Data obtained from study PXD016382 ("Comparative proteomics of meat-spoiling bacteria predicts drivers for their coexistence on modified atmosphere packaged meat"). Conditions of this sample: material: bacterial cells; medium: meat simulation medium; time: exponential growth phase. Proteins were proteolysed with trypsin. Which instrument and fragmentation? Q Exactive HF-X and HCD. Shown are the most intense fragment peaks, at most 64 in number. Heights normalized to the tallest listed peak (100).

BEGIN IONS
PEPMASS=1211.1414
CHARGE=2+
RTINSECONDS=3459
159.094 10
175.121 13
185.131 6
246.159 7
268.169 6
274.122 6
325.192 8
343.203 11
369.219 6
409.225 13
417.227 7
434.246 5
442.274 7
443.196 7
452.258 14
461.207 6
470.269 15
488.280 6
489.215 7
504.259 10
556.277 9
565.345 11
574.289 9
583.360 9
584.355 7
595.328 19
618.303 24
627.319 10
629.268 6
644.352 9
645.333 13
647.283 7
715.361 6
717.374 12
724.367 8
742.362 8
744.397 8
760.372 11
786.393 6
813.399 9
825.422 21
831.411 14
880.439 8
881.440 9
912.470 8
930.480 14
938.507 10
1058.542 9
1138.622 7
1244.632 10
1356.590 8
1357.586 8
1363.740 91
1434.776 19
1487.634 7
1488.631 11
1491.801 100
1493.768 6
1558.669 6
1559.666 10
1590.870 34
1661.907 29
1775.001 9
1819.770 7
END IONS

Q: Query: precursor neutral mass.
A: 2420.268 Da = 2 × (m/z − 1.00728).

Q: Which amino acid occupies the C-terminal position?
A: That is arginine (R).

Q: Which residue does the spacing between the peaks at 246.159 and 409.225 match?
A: For a gap of 163.066, the match is tyrosine (Y), with residue mass 163.063.

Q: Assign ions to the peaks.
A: 175.121 -> y1 | 246.159 -> y2 | 409.225 -> y3 | 595.328 -> y5 | 724.367 -> y6 | 825.422 -> y7 | 938.507 -> y8 | 1138.622 -> y10 | 1363.740 -> y12 | 1434.776 -> y13 | 1491.801 -> y14 | 1590.870 -> y15 | 1661.907 -> y16 | 1775.001 -> y17 | 274.122 -> b2 | 489.215 -> b4 | 647.283 -> b6 | 760.372 -> b7 | 831.411 -> b8 | 930.480 -> b9 | 1058.542 -> b11 | 742.362 -> b7-H2O | 813.399 -> b8-H2O | 912.470 -> b9-H2O | 185.131 -> internal AL | 325.192 -> internal VGAP | 343.203 -> internal SALA | 442.274 -> internal QSLI | 159.094 -> W immonium

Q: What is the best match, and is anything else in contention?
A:
#1 WSSQSALAVGAPQSLITESVYAR: 98%

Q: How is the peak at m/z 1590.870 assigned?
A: m/z 1590.870, ion y15, the last 15 residues (VGAPQSLITESVYAR), charge 1+.